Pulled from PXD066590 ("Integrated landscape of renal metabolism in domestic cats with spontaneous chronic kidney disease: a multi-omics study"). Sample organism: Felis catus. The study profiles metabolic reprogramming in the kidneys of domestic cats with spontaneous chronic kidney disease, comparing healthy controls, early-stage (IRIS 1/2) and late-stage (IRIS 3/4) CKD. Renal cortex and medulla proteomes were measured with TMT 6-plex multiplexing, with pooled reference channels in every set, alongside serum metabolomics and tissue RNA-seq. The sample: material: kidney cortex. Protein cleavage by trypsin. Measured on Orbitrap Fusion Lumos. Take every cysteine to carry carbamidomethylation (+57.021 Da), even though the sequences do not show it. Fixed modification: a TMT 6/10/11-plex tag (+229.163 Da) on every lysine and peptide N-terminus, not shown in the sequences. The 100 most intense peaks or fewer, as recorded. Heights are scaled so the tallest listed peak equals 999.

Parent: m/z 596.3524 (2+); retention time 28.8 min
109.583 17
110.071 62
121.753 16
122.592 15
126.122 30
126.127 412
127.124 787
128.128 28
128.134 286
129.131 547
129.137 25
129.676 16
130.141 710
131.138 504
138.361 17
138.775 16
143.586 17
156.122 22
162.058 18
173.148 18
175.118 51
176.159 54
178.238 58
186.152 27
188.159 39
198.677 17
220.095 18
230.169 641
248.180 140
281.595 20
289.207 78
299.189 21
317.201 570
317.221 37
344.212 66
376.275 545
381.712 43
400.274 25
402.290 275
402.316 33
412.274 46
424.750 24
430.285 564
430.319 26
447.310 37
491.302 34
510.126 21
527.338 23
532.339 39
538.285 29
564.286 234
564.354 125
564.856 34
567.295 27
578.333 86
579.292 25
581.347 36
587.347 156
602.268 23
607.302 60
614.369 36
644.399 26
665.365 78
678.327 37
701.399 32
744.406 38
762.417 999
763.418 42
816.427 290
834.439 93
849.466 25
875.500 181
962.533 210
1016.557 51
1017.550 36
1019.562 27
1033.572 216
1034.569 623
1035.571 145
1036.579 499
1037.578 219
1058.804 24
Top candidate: SLPSSDK
P(correct): 99%
Close rivals: none
PTMs: only the fixed ones; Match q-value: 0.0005; Observed mass: 1190.690 Da; Residues whose order the peaks leave open: none
Assigned peaks: 762.417 = y_5, 127.124 = reporter ion, 130.141 = reporter ion, 230.169 = whole tag, 317.201 = b_1, 430.285 = b_2, 129.131 = reporter ion, 376.275 = y_1, 131.138 = reporter ion, 126.127 = reporter ion, 816.427 = b_6, 128.134 = reporter ion, 402.290 = a_2, 875.500 = y_6, 587.347 = prec-H2O^2+, 578.333 = y_3, 289.207 = a_1, 665.365 = y_4, 412.274 = b_2-H2O, 381.712 = y_5^2+, 763.418 = y_5 iso1, 744.406 = y_5-H2O, 614.369 = b_4, 491.302 = y_2, 701.399 = b_5, 126.122 = reporter ion, 128.128 = reporter ion, 129.137 = reporter ion, 527.338 = b_3